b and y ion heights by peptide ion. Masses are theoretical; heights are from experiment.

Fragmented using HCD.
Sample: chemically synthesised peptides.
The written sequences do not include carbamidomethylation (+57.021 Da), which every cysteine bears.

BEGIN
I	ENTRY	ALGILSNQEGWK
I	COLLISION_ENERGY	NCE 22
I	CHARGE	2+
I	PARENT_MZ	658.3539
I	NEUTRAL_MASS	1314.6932
#MZ|height|Ion
961.474|1.000|y8
848.390|0.800|y7
355.234|0.670|b4
185.128|0.470|b2
566.293|0.380|y10++
1131.579|0.360|y10
242.150|0.340|b3
468.318|0.270|b5
761.358|0.180|y6
147.113|0.160|y1
481.241|0.120|y8++
390.214|0.110|y3
622.835|0.100|y11++
537.783|0.080|y9++
519.256|0.060|y4
647.315|0.060|y5
555.350|0.050|b6
1169.595|0.050|b11
333.192|0.040|y2
926.494|0.040|b9
1074.558|0.040|y9
797.452|0.020|b8
983.516|0.020|b10
END

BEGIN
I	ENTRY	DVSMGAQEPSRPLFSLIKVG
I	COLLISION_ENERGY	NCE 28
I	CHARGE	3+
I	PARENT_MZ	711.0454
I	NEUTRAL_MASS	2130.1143
#MZ|height|Ion
959.017|1.000|y18++
849.981|0.960|y16++
215.103|0.430|b2
302.135|0.360|b3
657.401|0.290|y12++
915.501|0.270|y17++
785.951|0.200|y14++
821.470|0.160|y15++
303.203|0.150|y3
721.922|0.140|y13++
175.108|0.030|y2
416.287|0.030|y4
490.197|0.030|b5
433.175|0.020|b4
561.234|0.020|b6
616.403|0.020|y6
818.335|0.020|b8
973.608|0.020|y9
END

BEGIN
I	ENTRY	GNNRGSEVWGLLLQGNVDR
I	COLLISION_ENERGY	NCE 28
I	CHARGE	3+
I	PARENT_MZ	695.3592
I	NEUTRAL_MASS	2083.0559
#MZ|height|Ion
688.337|1.000|y6
801.421|0.990|y7
560.279|0.950|y5
585.786|0.590|b11++
914.505|0.390|y8
1170.565|0.350|b11
529.244|0.320|b10++
642.328|0.320|b12++
814.380|0.310|b8
1057.481|0.270|b10
1084.611|0.150|y10
1283.649|0.140|b12
715.312|0.130|b7
1000.460|0.120|b9
175.119|0.110|y1
401.214|0.100|y7++
503.257|0.100|y4
290.146|0.090|y2
344.672|0.070|y6++
698.870|0.070|b13++
500.733|0.060|b9++
1027.589|0.060|y9
389.214|0.040|y3
457.756|0.040|y8++
635.849|0.040|y11++
1396.733|0.040|b13
685.383|0.030|y12++
1270.690|0.030|y11
407.694|0.020|b8++
442.216|0.020|b4
514.298|0.020|y9++
762.900|0.020|b14++
791.410|0.020|b15++
957.003|0.020|y17++
END

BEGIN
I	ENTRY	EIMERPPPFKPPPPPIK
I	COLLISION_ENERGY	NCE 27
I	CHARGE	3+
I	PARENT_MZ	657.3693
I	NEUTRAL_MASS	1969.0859
#MZ|height|Ion
373.234|1.000|y7++
745.461|0.724|y7
1225.640|0.379|b10
551.355|0.310|y5
864.487|0.276|y15++
648.408|0.241|y6
147.113|0.207|y1
243.134|0.207|b2
1097.545|0.207|b9
661.850|0.172|b11++
659.318|0.138|b5
912.497|0.103|b16++
324.708|0.069|y6++
437.281|0.069|y8++
454.302|0.069|y4
656.395|0.069|y12++
357.250|0.034|y3
378.689|0.034|b6++
427.215|0.034|b7++
475.742|0.034|b8++
734.445|0.034|y13++
END

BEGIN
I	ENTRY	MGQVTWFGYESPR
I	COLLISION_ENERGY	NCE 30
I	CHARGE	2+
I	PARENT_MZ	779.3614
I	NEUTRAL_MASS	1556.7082
#MZ|height|Ion
1142.526|1.000|y9
317.128|0.850|b3
855.400|0.840|y7
1041.479|0.680|y8
708.331|0.670|y6
1241.595|0.310|y10
359.204|0.230|y3
272.172|0.120|y2
416.196|0.110|b4
651.310|0.110|y5
488.246|0.100|y4
189.069|0.070|b2
175.119|0.050|y1
517.244|0.050|b5
1426.675|0.040|y12
703.323|0.030|b6
END